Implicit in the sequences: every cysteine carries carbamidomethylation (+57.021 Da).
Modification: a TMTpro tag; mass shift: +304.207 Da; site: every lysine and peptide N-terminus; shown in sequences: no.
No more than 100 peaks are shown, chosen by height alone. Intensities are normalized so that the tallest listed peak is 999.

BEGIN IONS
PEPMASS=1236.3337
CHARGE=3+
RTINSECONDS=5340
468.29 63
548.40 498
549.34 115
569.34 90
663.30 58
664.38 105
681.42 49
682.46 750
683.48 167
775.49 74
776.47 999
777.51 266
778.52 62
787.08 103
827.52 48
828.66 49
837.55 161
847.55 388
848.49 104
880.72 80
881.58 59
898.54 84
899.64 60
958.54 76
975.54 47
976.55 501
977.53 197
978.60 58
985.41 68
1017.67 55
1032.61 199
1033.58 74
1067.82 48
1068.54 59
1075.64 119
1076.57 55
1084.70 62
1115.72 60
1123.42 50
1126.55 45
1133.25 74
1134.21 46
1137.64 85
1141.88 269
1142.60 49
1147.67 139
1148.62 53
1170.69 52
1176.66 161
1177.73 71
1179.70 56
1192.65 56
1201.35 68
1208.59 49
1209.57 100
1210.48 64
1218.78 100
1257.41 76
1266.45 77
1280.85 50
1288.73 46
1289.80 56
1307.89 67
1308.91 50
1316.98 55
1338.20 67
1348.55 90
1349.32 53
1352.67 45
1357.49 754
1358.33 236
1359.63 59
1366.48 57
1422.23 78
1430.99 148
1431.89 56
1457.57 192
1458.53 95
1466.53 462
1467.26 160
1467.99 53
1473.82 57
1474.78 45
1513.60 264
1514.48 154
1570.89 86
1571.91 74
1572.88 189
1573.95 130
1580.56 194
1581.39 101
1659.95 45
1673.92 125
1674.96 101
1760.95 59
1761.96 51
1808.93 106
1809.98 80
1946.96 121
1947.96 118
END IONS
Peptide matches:
  YTLPPGVDPTQVSSSLSPEGTLTVEAPMPK, probability 99%
Mods: only the fixed ones | Molecular formula: C153[13C]14H270N34[15N]4O53S | Calculated monoisotopic mass: 3705.9672 Da | Precursor mass error: +3.2 ppm | Backbone bonds with an ion: 17 of 29 | Protein's organism: Homo sapiens | Neutral mass: 3705.979 Da | Stretches of unproven order: P4-V7, P9-Q11, S14-L16, P18-T21, P27-M28, P29-K30
Annotation: 468.29 (b1), 548.40 (y2), 549.34 (y2 isotope), 569.34 (b2), 664.38 (b3-18), 682.46 (b3), 683.48 (b3 isotope), 776.47 (y4), 777.51 (y4 isotope), 787.08 (b12(2+)), 837.55 (y13(2+)), 847.55 (y5), 848.49 (y5 isotope), 958.54 (y6-18), 976.55 (y6), 977.53 (y6 isotope), 1017.67 (b17(2+)), 1032.61 (b7), 1033.58 (b7 isotope), 1075.64 (y7), 1076.57 (y7 isotope), 1147.67 (b8), 1148.62 (b8 isotope), 1176.66 (y8), 1177.73 (y8 isotope), 1209.57 (b21(2+)), 1280.85 (y22(2+)), 1289.80 (y9), 1338.20 (y23(2+)), 1357.49 (b24-18(2+)), 1366.48 (b24(2+)), 1430.99 (b25(2+)), 1457.57 (b26-18(2+)), 1466.53 (b26(2+)), 1473.82 (b11), 1474.78 (b11 isotope), 1513.60 (y27(2+)), 1572.88 (b12), 1573.95 (b12 isotope), 1580.56 (b28(2+)), 1659.95 (b13), 1673.92 (y13), 1674.96 (y13 isotope), 1760.95 (y14), 1761.96 (y14 isotope), 1946.96 (b16), 1947.96 (b16 isotope)

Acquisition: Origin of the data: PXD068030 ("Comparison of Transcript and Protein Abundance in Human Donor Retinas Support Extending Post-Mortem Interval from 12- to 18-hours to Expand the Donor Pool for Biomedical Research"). The sample derives from Homo sapiens. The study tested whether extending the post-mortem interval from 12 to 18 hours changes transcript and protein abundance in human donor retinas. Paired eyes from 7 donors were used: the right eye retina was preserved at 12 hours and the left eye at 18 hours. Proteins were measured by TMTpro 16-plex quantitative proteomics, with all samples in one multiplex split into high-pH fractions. Digestion protease: trypsin. For these measurements the instrument was Orbitrap Eclipse and fragmentation was done by CID. Fragment tolerance: 0.5 m/z.